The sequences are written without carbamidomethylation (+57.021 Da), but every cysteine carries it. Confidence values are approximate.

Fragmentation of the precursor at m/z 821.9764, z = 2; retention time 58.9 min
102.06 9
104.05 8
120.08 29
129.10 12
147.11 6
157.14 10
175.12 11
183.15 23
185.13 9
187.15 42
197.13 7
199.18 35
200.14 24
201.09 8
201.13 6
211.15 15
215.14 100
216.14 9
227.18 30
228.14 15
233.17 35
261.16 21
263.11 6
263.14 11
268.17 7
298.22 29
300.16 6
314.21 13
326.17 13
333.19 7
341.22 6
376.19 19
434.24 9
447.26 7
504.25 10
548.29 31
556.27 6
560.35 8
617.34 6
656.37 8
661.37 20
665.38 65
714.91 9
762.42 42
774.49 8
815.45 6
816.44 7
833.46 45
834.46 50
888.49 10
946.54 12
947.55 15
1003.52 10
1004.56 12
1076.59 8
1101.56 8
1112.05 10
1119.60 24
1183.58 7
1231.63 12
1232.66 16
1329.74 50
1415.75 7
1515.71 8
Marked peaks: y1 +K 147.11, y4 +NSV 447.26, y5 +I 560.35, y7 +TI 774.49, y10 +DTE 1119.60, y12 +PL 1329.74, y12++ 665.38, y13++ +V 714.91, b2 +TL 215.14, b3 +V 314.21, y1-H2O 129.10, y12-H2O++ 656.37, b2-H2O 197.13, a2 187.15, internal PLD 326.17, internal IIN 341.22, internal PLDTE 556.27, imm. E 102.06
Best hit: TLVPLDTETIINSVK
Estimated probability: 99%
Also possible: none in contention
Modifications: none
Elemental formula: C73H127N17O25
Precursor mass error: +11.8 ppm
Share of listed intensity explained: 35%
Bond coverage: 7 of 14
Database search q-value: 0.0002
Protein's organism: Carnobacterium maltaromaticum
Order not shown by the fragments: T1-L2, P4-L5, D6-E8, T9-I10, N12-V14
Likely interfering peptide: IFDFSLSKEDMAEIATLNTGTR [z=3] - y1 175.12, b2 261.16, y3 333.19, b3 376.19, y4 434.24, y5 548.29, y6 661.37, y7 762.42, y8 833.46, y9 946.54

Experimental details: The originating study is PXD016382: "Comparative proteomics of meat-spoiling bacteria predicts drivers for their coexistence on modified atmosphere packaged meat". Sample conditions: material: bacterial cells; medium: meat simulation medium; time: exponential growth phase. The peptides result from digestion with trypsin. Instrument: Q Exactive HF-X, HCD.